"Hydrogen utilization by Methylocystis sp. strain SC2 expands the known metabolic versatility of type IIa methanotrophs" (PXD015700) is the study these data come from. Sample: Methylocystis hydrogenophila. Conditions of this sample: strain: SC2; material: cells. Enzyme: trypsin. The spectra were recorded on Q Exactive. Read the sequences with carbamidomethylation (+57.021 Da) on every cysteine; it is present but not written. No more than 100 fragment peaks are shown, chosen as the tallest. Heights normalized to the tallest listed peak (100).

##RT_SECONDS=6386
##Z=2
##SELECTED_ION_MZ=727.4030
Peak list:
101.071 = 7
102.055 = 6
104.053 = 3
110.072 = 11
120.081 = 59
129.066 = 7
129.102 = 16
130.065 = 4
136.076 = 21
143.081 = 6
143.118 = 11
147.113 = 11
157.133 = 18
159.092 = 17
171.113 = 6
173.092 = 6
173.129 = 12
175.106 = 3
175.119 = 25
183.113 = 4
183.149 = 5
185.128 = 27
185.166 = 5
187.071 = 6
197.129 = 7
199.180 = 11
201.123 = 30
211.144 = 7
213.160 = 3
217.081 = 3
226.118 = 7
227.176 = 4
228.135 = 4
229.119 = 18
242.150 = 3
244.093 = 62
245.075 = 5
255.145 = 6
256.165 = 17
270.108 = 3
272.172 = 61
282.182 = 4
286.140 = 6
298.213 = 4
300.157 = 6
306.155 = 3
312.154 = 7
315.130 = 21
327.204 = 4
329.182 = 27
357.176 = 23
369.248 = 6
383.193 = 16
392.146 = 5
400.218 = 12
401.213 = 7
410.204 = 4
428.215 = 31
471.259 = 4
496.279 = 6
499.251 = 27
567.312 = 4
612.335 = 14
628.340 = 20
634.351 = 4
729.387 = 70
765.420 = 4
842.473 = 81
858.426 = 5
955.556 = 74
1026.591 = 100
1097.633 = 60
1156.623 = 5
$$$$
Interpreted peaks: 101.071 a2, 102.055 imm(E), 129.066 b2, 143.081 int AA, 157.133 int LA-CO, 175.119 y1, 185.128 int LA, 199.180 int LL-CO, 201.123 int DL-CO, 227.176 int LL, 228.135 int NL, 229.119 int DL, 244.093 b3, 255.145 y2-NH3, 256.165 int LAA, 272.172 y2, 286.140 int GDL, 298.213 int ALL, 300.157 int DLA, 329.182 a4, 357.176 b4, 369.248 int LAAL, 400.218 a5, 401.213 y3, 410.204 b5-H2O, 428.215 b5, 471.259 a6, 499.251 b6, 612.335 b7, 628.340 y5, 729.387 y6, 842.473 y7, 955.556 y8, 1026.591 y9, 1097.633 y10
Assignment: AGDLAALLTNLEPR
ID confidence: 99%
PTMs: none | Theoretical neutral mass: 1452.7936 Da | Precursor error: -1.5 ppm | Intensity explained: 73% | Cleavages seen: 11 of 13 | Protein match: Holliday junction branch migration complex subunit RuvB (ruvB, A0A3G8M5F7) | Protein positions: 97-110